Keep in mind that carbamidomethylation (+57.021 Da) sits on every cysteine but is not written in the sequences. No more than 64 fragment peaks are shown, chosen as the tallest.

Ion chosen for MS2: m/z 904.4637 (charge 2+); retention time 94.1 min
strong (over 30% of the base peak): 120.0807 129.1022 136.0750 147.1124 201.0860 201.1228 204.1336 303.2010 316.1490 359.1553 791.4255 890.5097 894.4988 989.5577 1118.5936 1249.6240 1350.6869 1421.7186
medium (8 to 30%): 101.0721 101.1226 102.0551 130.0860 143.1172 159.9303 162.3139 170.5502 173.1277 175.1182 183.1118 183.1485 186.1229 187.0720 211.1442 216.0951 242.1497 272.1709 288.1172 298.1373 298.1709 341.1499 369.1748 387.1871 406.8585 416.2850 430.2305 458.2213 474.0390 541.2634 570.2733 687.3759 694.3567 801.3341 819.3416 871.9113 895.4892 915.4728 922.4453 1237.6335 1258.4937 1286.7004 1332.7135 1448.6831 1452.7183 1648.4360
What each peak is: E immonium (102.0551), y1-H2O (129.1022), y1-NH3 (130.0860), y1 (147.1124), a2 (173.1277), b2-H2O (183.1118), y2-H2O (186.1229), DA internal (187.0720), b2 (201.1228), y2 (204.1336), TDA internal (288.1172), b3-H2O (298.1373), y3 (303.2010), b3 (316.1490), TDAA internal (359.1553), b4-H2O (369.1748), b4 (387.1871), y4 (416.2850), a5 (430.2305), b5 (458.2213), b6-H2O (541.2634), y7 (791.4255), b8-H2O (801.3341), b8 (819.3416), y8 (890.5097), y9 (989.5577), y10 (1118.5936), y11 (1249.6240), y12-CH4SO (1286.7004), y12-H2O (1332.7135), y12 (1350.6869), y13 (1421.7186)
Assignment: VTDAATMEVVEM(ox)VLVGK
How sure: confident
PTMs: oxidation on M12
Molecular formula: C77H134N18O27S2
Precursor error: +1.2 ppm
Explained intensity: 60%
From protein: acetylglutamate kinase (AXG93_2752s1960, A0A176VTP7)
Location: 152-168
Organism: Marchantia polymorpha
Measured neutral mass: 1806.913 Da
Residues the ladder does not order: V1-T2, E11-V13

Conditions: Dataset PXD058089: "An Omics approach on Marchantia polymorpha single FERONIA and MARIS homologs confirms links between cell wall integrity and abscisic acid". The material is from Marchantia polymorpha. Sample details: run type: fraction series; material: thallus with rhizoids; pooled conditions: Tak-1, Tak-2, Mpfer-1, Mpmri-1; extract: strong cation exchange fractionation; fraction: SCX fraction 7. For digestion, trypsin was used. The instrument in this experiment was Q Exactive Plus; ions were fragmented by HCD.